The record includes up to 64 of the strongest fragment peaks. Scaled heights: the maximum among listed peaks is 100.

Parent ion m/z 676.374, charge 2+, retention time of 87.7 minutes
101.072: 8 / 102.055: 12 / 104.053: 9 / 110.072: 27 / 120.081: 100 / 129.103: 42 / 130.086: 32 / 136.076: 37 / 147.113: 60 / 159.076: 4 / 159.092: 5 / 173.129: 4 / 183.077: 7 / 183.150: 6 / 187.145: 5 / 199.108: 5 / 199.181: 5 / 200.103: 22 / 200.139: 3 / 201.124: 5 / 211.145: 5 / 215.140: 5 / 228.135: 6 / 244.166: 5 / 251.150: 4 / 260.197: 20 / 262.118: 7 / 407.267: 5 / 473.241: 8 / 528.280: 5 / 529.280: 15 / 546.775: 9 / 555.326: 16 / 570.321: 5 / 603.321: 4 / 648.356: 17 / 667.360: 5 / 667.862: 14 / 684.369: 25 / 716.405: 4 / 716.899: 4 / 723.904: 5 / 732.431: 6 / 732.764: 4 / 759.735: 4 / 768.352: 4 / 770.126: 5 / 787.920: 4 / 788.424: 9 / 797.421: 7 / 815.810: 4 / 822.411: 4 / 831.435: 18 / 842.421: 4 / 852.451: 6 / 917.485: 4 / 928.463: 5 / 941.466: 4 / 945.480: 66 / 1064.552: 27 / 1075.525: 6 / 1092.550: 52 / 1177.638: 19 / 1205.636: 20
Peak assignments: 102.055 immonium E | 120.081 immonium F | 129.103 y1-H2O | 130.086 y1-NH3 | 147.113 y1 | 260.197 y2 | 262.118 internal FN | 407.267 y3 | 473.241 b8++ | 546.775 b9++ | 555.326 b5 | 603.321 b10++ | 667.360 p-H2O++ | 667.862 p-NH3++ | 684.369 b6 | 797.421 y6 | 831.435 b7 | 917.485 a8 | 928.463 b8-NH3 | 945.480 b8 | 1064.552 y9-H2O | 1075.525 b9-NH3 | 1092.550 b9 | 1177.638 y10-H2O | 1205.636 b10
Sequences that fit:
#1 RLGLDEFNFIK | 0.99
Molecular formula: C63H98N16O17
Matched intensity: 67%
Bond coverage: 6 of 10
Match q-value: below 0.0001
From protein: Protein kinase C epsilon type (Prkce, P16054)
Protein positions: 402-412
Organism: Mus musculus
Measured neutral mass: 1350.733 Da

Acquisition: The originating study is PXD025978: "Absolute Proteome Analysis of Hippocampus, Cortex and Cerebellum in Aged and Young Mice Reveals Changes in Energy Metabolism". The specimen is from Mus musculus. Recorded for this sample: strain: C57BL/10J; extract: SDS lysate, MED FASP LysC and trypsin digest. enzyme=trypsin. The peptide ions were fragmented by HCD; the mass spectrometer was Q Exactive HF.